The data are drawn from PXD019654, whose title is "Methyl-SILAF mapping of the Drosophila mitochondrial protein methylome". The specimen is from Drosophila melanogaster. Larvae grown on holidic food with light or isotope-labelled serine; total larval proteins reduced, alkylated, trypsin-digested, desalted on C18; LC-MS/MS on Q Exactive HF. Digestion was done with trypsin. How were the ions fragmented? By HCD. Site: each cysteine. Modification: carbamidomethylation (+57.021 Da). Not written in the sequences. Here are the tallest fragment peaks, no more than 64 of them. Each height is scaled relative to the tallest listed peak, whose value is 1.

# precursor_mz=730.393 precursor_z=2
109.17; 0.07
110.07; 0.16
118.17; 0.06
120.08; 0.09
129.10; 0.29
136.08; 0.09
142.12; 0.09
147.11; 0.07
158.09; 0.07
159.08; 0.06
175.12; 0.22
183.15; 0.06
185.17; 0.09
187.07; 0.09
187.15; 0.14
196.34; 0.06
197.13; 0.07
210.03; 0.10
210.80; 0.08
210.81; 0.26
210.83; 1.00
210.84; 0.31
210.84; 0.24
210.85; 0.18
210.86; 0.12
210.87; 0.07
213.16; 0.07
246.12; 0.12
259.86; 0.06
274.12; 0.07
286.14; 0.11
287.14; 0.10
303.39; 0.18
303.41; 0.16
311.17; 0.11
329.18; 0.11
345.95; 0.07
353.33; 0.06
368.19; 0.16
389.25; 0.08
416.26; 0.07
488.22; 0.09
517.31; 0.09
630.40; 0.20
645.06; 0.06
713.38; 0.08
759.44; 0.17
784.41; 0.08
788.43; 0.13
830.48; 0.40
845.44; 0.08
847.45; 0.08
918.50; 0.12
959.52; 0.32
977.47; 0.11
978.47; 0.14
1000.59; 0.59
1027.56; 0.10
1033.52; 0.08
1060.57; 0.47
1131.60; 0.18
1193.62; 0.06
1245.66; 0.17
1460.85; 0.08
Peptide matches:
1. LTNATEAELQTIR [0.99]
Modifications: none | Intensity explained: 30% | Bond coverage: 10 of 12 | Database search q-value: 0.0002 | Protein match: Alanine--tRNA ligase, mitochondrial (AlaRS-m, Q9VRJ1) | Measured neutral mass: 1458.771 Da | Order taken from the database: L1-T2, T11-I12
What each peak is:
| m/z | ion |
|---|---|
| 158.09 | y1-NH3 |
| 175.12 | y1 |
| 187.15 | a2 |
| 197.13 | b2-H2O |
| 287.14 | internal TNA |
| 311.17 | b3-H2O |
| 329.18 | b3 |
| 389.25 | y3 |
| 517.31 | y4 |
| 630.40 | y5 |
| 759.44 | y6 |
| 830.48 | y7 |
| 959.52 | y8 |
| 1060.57 | y9 |
| 1131.60 | y10 |
| 1245.66 | y11 |